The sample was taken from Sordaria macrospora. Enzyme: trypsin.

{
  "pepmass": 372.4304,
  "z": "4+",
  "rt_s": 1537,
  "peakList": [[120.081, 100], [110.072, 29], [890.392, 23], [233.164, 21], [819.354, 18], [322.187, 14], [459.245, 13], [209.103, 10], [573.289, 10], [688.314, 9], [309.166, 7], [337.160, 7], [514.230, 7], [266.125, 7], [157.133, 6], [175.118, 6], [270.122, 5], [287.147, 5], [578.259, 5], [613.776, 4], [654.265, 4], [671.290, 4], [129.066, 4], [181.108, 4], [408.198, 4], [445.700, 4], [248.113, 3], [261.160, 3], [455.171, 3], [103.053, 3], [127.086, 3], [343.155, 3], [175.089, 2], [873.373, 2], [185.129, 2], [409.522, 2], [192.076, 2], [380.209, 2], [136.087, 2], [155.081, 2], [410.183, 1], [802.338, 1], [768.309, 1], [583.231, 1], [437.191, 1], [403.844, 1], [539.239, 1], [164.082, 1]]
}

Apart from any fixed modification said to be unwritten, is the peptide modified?
No.

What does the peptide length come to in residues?
Number of residues: 13.

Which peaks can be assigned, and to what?
y(1) at 175.118, y(2) at 322.187, y(3) at 459.245, y(4) at 573.289, y(4)^2 at 287.147, y(5) at 688.314, y(6) at 819.354, y(6)^2 at 410.183, y(7) at 890.392, y(7)^2 at 445.700, y(8)^2 at 514.230, y(8)^3 at 343.155, y(10)^2 at 578.259, y(11)^2 at 613.776, y(11)^3 at 409.522, b(2) at 261.160, y(5)-17 at 671.290, y(7)-17 at 873.373, y(7)-17^2 at 437.191, a(2) at 233.164, int. AG at 129.066, int. LA-28 at 157.133, int. AH-28 at 181.108, int. LA at 185.129, int. AH at 209.103, int. GAH at 266.125, int. AGAH at 337.160, int. HAMD at 455.171, H immonium at 110.072, F immonium at 120.081

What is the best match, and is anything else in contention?
FLAGAHAMDNHFR (confidence 0.99)

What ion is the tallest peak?
For m/z 120.081, the assignment is F immonium: the immonium ion of phenylalanine.

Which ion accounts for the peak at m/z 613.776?
Peak at m/z 613.776, assigned y(11)^2: the last 11 residues (AGAHAMDNHFR), charge 2+.

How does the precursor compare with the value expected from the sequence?
The error is -0.7 ppm relative to the theoretical m/z of 372.4307.